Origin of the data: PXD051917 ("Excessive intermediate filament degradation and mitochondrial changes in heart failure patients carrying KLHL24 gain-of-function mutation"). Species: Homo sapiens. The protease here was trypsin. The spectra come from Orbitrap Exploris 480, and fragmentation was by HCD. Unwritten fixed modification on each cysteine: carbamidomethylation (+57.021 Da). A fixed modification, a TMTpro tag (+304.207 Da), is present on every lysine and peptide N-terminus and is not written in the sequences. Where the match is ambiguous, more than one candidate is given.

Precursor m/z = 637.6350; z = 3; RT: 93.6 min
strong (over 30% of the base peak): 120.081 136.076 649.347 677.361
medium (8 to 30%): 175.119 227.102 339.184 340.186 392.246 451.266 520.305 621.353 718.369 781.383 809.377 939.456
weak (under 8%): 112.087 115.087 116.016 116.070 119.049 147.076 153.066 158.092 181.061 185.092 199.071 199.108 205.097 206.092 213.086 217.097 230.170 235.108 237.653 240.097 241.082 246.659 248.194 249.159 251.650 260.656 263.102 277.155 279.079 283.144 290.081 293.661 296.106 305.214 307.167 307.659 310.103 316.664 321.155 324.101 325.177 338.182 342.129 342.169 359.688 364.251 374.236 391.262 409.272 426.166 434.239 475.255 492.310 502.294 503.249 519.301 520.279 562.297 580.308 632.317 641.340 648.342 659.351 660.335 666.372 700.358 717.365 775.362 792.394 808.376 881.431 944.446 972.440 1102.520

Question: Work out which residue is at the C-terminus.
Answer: R, arginine.

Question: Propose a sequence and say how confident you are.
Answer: SQECYFDPELYR (confident, 99%)

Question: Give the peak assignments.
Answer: 677.361 -> y5, 136.076 -> imm(Y), 120.081 -> imm(F), 649.347 -> b3, 520.305 -> b2, 392.246 -> b1, 809.377 -> b4, 175.119 -> y1, 227.102 -> internal PE, 451.266 -> y3, 781.383 -> a4, 340.186 -> internal PEL, 621.353 -> a3, 939.456 -> y7, 339.184 -> y5²⁺, 580.308 -> y4, 296.106 -> internal CY-CO, 792.394 -> y6, 660.335 -> y5-NH3, 338.182 -> y2, 321.155 -> y2-NH3, 305.214 -> whole tag, 199.108 -> internal PE-CO, 502.294 -> b2-H2O, 1102.520 -> y8, 492.310 -> a2, 158.092 -> y1-NH3, 434.239 -> y3-NH3, 342.129 -> internal DPE, 944.446 -> a5, 972.440 -> b5, 249.159 -> internal LY-CO, 659.351 -> y5-H2O, 364.251 -> a1, 263.102 -> internal FD, 562.297 -> y4-H2O, 213.086 -> internal DP, 632.317 -> b3-NH3, 324.101 -> internal CY, 277.155 -> internal LY, 503.249 -> internal PELY, 185.092 -> internal DP-CO, 426.166 -> internal YFD, 290.081 -> internal EC, 112.087 -> imm(R-NH3), 775.362 -> y6-NH3, 235.108 -> internal FD-CO

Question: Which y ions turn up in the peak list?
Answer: y1, y2, y3, y4, y5, y6, y7 and y8.